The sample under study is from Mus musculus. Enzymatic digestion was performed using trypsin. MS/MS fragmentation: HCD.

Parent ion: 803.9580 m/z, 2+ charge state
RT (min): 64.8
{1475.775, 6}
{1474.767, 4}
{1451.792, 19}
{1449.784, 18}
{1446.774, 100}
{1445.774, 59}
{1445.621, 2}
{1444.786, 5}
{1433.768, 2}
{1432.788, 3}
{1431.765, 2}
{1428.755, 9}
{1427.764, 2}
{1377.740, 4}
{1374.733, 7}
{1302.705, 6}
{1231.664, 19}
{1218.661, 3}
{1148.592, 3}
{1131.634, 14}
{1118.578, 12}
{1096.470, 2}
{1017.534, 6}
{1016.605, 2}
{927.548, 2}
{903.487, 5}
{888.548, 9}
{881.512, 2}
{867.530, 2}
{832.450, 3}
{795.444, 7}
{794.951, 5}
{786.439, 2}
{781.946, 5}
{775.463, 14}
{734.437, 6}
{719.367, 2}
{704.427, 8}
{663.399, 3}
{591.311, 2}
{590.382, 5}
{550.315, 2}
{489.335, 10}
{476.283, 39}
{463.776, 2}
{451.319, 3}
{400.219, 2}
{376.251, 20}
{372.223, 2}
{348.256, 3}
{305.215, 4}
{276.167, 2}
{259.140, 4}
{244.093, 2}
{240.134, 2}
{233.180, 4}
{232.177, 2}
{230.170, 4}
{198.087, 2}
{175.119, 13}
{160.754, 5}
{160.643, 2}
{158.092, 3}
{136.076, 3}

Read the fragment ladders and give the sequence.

The precursor appears at m/z 803.9580 with charge 2+; its neutral mass is 1605.901 Da.

y series, read from the C-terminus, beginning at water plus a proton (19.018):
y1 175.119: +156.101 = R
y2 276.167: +101.048 = T
y4 476.283: +200.116 = maybe L/I + S, or T + V; order not shown
y5 591.311: +115.028 = D
y6 719.367: +128.056 = Q
y7 832.450: +113.083 = L/I
y8 903.487: +71.037 = A
y9 1017.534: +114.047 = N
y10 1118.578: +101.044 = T
y11 1231.664: +113.086 = L/I
Spacing between the final y ion and MH+: 375.24 = A with the terminal +304.21

b ladder (N-terminus first), start = proton (1.007):
b1 376.251: +375.244 = A with the terminal +304.21
b2 489.335: +113.084 = L/I
b3 590.382: +101.047 = T
b4 704.427: +114.045 = N
b5 775.463: +71.036 = A
b6 888.548: +113.085 = L/I
b7 1016.605: +128.057 = Q
b8 1131.634: +115.029 = D
b9 1218.661: +87.027 = S
b11 1432.788: +214.127 = maybe L/I + T; order not shown
What is left from the last b ion to MH+ less water: 156.11 = R

b 1218.661 plus y 276.167 differs from the neutral mass plus two protons by 113.09 = L/I

So the match is (tmtpro)-ALTNAIQDSLTR, and its mass works out to 1605.901 Da. Telling L from I takes more than these masses.

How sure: confident, 99%
Ions assigned: y(4) (476.28), b(1) (376.25), y(11) (1231.66), b(5) (775.46), b(8) (1131.63), y(1) (175.12), y(10) (1118.58), b(2) (489.34), b(6) (888.55), b(4) (704.43), p-17^2 (795.44), y(9) (1017.53), p-18^2 (794.95), y(8) (903.49), b(3) (590.38), whole tag (305.22), y(2)-17 (259.14), y(7) (832.45), b(9) (1218.66), b(11) (1432.79), y(1)-17 (158.09), a(1) (348.26), y(5) (591.31), y(3)-17 (372.22), y(6) (719.37), b(7) (1016.61), y(2) (276.17), int. LTNA (400.22), int. QD (244.09)